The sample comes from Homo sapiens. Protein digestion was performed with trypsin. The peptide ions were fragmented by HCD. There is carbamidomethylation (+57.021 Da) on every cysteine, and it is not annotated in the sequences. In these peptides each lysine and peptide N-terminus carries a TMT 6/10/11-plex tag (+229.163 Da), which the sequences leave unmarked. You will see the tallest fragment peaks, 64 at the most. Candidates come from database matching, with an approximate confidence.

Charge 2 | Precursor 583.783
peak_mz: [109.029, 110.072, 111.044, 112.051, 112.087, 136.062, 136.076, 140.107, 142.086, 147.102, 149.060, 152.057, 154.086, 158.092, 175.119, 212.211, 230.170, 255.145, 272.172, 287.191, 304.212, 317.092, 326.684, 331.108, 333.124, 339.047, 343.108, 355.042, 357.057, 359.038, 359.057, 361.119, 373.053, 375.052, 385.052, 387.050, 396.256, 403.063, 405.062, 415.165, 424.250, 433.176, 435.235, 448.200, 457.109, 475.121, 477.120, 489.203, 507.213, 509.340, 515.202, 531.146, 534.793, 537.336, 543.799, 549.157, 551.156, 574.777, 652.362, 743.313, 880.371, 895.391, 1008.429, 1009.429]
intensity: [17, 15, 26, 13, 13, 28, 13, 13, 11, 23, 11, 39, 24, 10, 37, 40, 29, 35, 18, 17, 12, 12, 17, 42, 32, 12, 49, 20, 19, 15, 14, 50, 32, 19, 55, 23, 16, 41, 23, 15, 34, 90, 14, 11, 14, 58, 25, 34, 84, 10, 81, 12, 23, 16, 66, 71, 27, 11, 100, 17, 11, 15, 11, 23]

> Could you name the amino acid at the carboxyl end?
Arginine, symbol R.

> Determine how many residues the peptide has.
Peptide length = 7 residues.

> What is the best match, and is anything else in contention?
1. GHLDY[Phospho]PR, 0.99

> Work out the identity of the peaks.
110.072  Imm-H
112.087  Imm-R-NH3
136.076  Imm-Y
158.092  y1-NH3
175.119  y1
230.170  tag ion
255.145  y2-NH3
272.172  y2
287.191  b1
326.684  b4++
396.256  a2
424.250  b2
448.200  b5++
509.340  a3
515.202  y3
534.793  p-H3PO4++
537.336  b3
574.777  p-H2O++
652.362  b4
743.313  y5
880.371  y6
895.391  b5

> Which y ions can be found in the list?
y1, y2, y3, y5 and y6.

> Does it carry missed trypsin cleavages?
Count: 0.